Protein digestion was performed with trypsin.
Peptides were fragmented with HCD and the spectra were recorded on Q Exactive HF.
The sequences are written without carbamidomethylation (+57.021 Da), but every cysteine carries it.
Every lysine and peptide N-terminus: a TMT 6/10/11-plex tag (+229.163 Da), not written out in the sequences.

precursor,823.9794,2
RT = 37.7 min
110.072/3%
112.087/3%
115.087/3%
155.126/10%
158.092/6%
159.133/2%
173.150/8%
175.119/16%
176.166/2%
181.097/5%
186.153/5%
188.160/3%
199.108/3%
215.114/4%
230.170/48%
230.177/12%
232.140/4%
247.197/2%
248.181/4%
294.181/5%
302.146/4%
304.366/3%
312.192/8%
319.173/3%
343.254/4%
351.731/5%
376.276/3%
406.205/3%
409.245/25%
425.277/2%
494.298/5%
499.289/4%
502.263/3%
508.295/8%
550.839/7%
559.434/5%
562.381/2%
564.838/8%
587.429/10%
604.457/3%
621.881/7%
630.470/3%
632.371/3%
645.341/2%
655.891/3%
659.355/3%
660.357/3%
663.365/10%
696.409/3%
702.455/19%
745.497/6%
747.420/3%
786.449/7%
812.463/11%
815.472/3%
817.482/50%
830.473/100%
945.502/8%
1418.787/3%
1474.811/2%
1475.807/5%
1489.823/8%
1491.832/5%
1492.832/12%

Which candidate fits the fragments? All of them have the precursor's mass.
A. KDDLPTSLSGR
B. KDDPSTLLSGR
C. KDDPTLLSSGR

KDDPTLLSSGR, labeled C.

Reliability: confident, 99%
Identified fragments: {"imm R-17": 112.087, "y1-17": 158.092, "y1": 175.119, "internal PT-18": 181.097, "internal PT": 199.108, "y2-17": 215.114, "tag ion": 230.170, "y2": 232.140, "internal PTL-18": 294.181, "y3-17": 302.146, "internal PTL": 312.192, "y3": 319.173, "y4": 406.205, "internal PTLL": 425.277, "b5-18^2": 499.289, "y5-17": 502.263, "b5^2": 508.295, "a1": 559.434, "b6^2": 564.838, "b1": 587.429, "y6": 632.371, "b8-18^2": 655.891, "b2": 702.455, "y8-18": 812.463, "parent-17^2": 815.472, "b3": 817.482, "y8": 830.473, "y9": 945.502}